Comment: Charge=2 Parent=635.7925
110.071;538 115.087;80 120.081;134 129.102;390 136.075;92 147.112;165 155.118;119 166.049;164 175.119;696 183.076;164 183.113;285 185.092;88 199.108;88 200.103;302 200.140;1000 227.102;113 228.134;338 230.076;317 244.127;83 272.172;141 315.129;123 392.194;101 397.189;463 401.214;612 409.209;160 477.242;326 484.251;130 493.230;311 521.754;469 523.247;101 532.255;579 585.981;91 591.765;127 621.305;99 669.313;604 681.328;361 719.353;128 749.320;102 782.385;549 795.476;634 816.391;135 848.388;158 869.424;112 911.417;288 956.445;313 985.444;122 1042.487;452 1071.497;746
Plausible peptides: {"AQDSSLHMPER": "confident"}
Elemental formula: C51H83N17O19S; Monoisotopic mass: 1269.5772 Da; Precursor error: -5.3 ppm; Intensity explained: 34%; Bonds covered: 7 of 10; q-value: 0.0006; Observed mass: 1269.570 Da; Order not fixed by the main ion series: A1-Q2, S5-L6, P9-E10
Peak identities: {"110.071": "immonium H", "175.119": "y1+", "183.076": "b2-NH3+", "200.103": "b2+", "315.129": "b3+", "401.214": "y3+", "532.255": "y4+", "591.765": "y10-NH3++", "669.313": "y5+", "869.424": "y7+", "1071.497": "y9+"}

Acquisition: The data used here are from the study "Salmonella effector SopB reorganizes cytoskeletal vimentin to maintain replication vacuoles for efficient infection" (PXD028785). Source organism: Homo sapiens. Recorded for this sample: material: cell lysate; extract: anti-vimentin immunoprecipitation. enzyme=trypsin. Acquisition details: instrument Q Exactive HF, fragmentation HCD.